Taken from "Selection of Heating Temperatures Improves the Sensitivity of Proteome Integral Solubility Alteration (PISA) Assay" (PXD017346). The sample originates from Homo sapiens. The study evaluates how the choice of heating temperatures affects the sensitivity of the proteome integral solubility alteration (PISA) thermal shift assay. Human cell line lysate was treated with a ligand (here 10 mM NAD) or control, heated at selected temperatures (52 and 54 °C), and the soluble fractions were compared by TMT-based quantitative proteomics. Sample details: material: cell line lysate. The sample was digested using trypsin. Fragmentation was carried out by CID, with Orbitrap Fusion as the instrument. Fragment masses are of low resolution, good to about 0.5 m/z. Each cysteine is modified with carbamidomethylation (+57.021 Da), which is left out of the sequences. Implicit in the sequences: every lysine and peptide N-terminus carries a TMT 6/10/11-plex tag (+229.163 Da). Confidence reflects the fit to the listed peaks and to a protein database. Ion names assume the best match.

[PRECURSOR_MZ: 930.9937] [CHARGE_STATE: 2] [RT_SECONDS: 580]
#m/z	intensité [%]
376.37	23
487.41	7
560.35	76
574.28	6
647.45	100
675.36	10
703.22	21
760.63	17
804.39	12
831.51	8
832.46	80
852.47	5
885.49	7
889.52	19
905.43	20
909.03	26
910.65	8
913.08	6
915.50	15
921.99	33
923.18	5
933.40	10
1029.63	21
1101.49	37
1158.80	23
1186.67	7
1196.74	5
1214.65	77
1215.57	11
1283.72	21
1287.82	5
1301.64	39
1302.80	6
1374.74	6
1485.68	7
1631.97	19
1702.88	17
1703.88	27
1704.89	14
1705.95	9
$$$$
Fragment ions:
- y1 +K, 376.37
- y3 +PS, 560.35
- y4 +S, 647.45
- y5 +I, 760.63
- y6 +A, 831.51
- y8 +TP, 1029.63
- y9 +E, 1158.80
- y10 +E, 1287.82
- y11 +S, 1374.74
- b2 +PC, 487.41
- b3 +S, 574.28
- b4 +E, 703.22
- b5 +E, 832.46
- b6 +T, 933.40
- b8 +PA, 1101.49
- b9 +I, 1214.65
- b10 +S, 1301.64
- b12 +PS, 1485.68
- y7-H2O, 910.65
- b6-H2O, 915.50
- b9-H2O, 1196.74
- b10-H2O, 1283.72
- a4, 675.36
- a5, 804.39
- a6, 905.43
- a9, 1186.67
- p-H2O^2+, 921.99
- b9 isotope, 1215.57
- b10 isotope, 1302.80
Proposed peptides:
1) PCSEETPAISPSK, probability 99%
PTMs: only the fixed ones; Molecular formula: C74[13C]8H135N17[15N]2O27S; Share of listed intensity explained: 82%; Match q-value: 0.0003; Protein: Isoform 2 of Deoxyuridine 5'-triphosphate nucleotidohydrolase, mitochondrial (DUT, P33316-2); Position in protein: 2-14; Organism: Homo sapiens; Measured neutral mass: 1859.973 Da